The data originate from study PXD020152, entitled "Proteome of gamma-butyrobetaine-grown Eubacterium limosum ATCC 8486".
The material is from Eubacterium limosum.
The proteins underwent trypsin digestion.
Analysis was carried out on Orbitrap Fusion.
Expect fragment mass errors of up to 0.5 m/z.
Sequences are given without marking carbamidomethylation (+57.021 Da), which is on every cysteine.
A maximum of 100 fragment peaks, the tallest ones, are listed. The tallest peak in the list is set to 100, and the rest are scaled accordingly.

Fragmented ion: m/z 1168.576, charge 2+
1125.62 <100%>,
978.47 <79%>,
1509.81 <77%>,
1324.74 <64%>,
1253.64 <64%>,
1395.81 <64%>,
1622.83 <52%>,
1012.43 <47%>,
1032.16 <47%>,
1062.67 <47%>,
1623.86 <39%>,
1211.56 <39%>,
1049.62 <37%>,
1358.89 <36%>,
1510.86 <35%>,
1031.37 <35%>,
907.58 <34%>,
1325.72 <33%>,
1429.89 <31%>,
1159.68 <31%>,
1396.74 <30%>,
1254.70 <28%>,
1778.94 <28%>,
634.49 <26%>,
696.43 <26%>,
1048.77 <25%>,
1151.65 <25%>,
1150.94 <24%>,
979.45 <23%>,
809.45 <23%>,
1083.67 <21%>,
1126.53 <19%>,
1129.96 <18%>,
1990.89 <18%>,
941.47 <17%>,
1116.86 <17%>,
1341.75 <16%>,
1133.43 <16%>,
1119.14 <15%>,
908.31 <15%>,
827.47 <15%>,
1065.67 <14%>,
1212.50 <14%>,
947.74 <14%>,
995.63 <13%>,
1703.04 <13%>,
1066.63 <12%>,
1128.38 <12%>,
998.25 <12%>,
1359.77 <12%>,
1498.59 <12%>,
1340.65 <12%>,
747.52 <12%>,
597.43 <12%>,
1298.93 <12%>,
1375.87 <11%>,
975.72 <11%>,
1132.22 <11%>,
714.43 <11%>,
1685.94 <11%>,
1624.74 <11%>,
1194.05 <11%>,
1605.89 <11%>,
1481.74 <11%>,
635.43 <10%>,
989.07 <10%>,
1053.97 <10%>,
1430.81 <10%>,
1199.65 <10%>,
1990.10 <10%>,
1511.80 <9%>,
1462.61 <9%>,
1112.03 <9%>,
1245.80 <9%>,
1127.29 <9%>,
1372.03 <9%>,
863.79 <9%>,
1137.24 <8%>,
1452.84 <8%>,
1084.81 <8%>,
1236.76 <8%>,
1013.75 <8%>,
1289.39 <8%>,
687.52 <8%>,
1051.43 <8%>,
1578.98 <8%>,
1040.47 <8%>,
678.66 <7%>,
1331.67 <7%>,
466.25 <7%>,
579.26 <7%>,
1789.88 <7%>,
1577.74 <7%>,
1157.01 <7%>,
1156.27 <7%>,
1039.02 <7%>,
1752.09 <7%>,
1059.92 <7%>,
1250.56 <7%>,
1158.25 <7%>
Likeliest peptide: VITEDGVLNAAQFACLSEAAEK, probability 0.99
Molecular formula: C100H162N26O36S
Monoisotopic mass: 2335.1366 Da
Bonds covered: 16 of 21
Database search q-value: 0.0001
Residues whose order the peaks leave open: T3-E4, G6-V7, E18-A19, A20-K22
Fragment matches:
- 634.49: y6
- 747.52: y7 +L
- 907.58: y8 +C
- 978.47: y9 +A
- 1125.62: y10 +F
- 1253.64: y11 +Q
- 1324.74: y12 +A
- 1395.81: y13 +A
- 1509.81: y14 +N
- 1622.83: y15 +L
- 1778.94: y17 +GV
- 947.74: y18++ +D
- 1062.67: y20++ +TE
- 1119.14: y21++ +I
- 714.43: b7
- 827.47: b8 +L
- 941.47: b9 +N
- 1083.67: b11 +AA
- 1211.56: b12 +Q
- 1358.89: b13 +F
- 1429.89: b14 +A
- 1703.04: b16 +CL
- 1789.88: b17 +S
- 1990.10: b19 +EA
- 1605.89: y15-NH3
- 597.43: b6-H2O
- 696.43: b7-H2O
- 809.45: b8-H2O
- 995.63: b10-NH3
- 1065.67: b11-H2O
- 1340.65: b13-H2O
- 1341.75: b13-NH3
- 1685.94: b16-NH3
- 1012.43: b10 or y19++
- 1159.68: parent-H2O++
- 635.43: y6 isotope
- 979.45: y9 isotope
- 1084.81: b11 isotope
- 1126.53: y10 isotope
- 1212.50: b12 isotope
- 1254.70: y11 isotope
- 1325.72: y12 isotope
- 1359.77: b13 isotope
- 1396.74: y13 isotope
- 1430.81: b14 isotope
- 1510.86: y14 isotope
- 1623.86: y15 isotope